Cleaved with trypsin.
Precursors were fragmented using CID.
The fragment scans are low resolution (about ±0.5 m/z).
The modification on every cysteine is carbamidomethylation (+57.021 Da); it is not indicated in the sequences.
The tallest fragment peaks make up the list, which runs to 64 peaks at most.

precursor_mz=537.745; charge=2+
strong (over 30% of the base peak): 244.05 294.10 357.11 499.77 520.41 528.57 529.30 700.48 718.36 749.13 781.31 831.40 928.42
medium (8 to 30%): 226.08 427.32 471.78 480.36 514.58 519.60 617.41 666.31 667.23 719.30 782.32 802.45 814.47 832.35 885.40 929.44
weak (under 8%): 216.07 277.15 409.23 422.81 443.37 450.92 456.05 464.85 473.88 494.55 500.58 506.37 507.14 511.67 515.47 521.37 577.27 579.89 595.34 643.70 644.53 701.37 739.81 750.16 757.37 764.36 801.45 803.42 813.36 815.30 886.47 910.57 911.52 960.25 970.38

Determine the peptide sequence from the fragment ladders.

The precursor's neutral mass is 1073.475 Da, given m/z 537.745 and charge 2+.

Start at 19.018 (water plus a proton) and follow the y series from the C-terminus:
y2 294.10: +275.08 = a gap, perhaps C(+57.02) + D, or F + K/Q, or K/Q + M(+15.99)
y3 409.23: +115.13 = D
y5 617.41: +208.18 = a gap, perhaps A + H
y6 718.36: +100.95 = T
y7 831.40: +113.04 = L/I
Last y ion to MH+: 243.08 = a gap, perhaps D + K/Q, or E + N, or G + W, or R + S

The b series goes from the N-terminus, and its starting value is a proton (1.007):
b2 244.05: +243.04 = a gap, perhaps D + K/Q, or E + N, or G + W, or R + S
b3 357.11: +113.06 = L/I
b5 595.34: +238.23 = a gap, perhaps H + T
b6 666.31: +70.97 = A
b7 781.31: +115.00 = D
b8 928.42: +147.11 = F
Last b ion to whole peptide (MH+, less water): 128.05 = K/Q

Given the precursor mass, the b ion at 595.34 and the y ion at 617.41 break bonds that are 137.26 apart: H

Putting the steps together: <gap 243.04>LTHADF(K/Q). This is not a full sequence. Leu and Ile weigh the same, so both are written L.

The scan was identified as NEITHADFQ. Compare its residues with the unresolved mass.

The gap of 243.04 is NE, calculated 243.086.
Calculated mass 1073.478 Da; observed 1073.475 Da.

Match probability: 99%
Labelled peaks:
294.10 → y2
409.23 → y3
617.41 → y5
718.36 → y6
831.40 → y7
244.05 → b2
357.11 → b3
595.34 → b5
666.31 → b6
781.31 → b7
928.42 → b8
277.15 → y2-NH3
813.36 → y7-H2O
471.78 → y8-H2O 2+
226.08 → b2-H2O
577.27 → b5-H2O
764.36 → b7-NH3
216.07 → a2
528.57 → precursor-H2O 2+
719.30 → y6 isotope
782.32 → b7 isotope
832.35 → y7 isotope
929.44 → b8 isotope